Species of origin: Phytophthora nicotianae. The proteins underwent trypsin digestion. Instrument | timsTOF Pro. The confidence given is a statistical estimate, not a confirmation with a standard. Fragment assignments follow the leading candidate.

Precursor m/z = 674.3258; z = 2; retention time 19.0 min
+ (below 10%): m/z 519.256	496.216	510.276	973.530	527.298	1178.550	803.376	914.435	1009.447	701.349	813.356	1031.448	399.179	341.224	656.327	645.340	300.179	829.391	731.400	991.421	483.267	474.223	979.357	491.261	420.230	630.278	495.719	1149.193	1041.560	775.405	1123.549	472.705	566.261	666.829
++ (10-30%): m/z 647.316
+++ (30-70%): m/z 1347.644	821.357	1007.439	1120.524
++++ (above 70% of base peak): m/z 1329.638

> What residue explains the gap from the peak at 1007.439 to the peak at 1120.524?
The observed gap, 113.085, agrees with the residue mass of leucine or isoleucine (L/I), 113.084.

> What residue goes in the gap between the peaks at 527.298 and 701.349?
Measured gap 174.051 versus residue mass 174.046: a match to cysteine (C) with propionamide.

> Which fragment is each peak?
y5 at 519.26; y6 +Q at 647.32; y7 +C(+71.04) at 821.36; y8 +W at 1007.44; y9 +L at 1120.52; b3 +QVL at 341.22; b4 +W at 527.30; b5 +C(+71.04) at 701.35; b6 +Q at 829.39; y6-NH3 at 630.28; b4-NH3 at 510.28; prec at 1347.64

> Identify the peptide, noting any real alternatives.
- QVLWC(+71.04)QTEGGR: very likely

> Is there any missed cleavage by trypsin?
It has none.

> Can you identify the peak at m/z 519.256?
Peak at m/z 519.256, assigned y5: the last 5 residues (TEGGR), charge 1+.